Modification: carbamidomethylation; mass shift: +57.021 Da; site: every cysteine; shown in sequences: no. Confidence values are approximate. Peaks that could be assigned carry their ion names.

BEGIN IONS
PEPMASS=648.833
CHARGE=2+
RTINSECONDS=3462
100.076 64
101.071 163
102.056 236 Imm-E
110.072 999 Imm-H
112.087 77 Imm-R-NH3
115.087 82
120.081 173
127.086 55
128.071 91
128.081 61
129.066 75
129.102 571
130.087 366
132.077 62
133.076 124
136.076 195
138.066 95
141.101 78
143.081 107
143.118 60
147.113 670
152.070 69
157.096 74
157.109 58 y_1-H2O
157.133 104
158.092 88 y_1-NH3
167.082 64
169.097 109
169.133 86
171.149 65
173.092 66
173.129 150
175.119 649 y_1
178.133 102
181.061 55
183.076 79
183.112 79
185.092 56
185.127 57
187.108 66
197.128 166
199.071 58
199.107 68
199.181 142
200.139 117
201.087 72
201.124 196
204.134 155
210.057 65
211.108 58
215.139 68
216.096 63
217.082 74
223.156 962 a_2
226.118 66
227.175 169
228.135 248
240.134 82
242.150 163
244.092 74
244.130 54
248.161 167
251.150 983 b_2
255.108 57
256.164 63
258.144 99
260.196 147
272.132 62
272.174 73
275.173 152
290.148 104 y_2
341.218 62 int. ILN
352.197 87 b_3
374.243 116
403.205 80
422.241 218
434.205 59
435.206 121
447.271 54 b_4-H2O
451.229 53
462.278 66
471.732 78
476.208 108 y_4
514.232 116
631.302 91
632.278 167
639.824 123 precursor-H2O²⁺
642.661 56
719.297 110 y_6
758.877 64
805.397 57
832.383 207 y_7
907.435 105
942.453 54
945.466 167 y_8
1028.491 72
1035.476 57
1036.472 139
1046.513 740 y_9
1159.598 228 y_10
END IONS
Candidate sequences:
1. HLTILNEGEDR (99%)
Mods: none | Chemical formula: C54H89N17O20 | Theoretical neutral mass: 1295.6470 Da | Matched intensity: 40% | Backbone bonds with an ion: 8 of 10 | Source protein: F-box domain-containing protein (C14B1.3, Q17962) | Position in protein: 285-295

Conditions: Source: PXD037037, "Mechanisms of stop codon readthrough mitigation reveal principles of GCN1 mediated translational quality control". The study's record names Caenorhabditis elegans and Homo sapiens. Digestion was done with trypsin. Spectra from Q Exactive HF, fragmentation method HCD.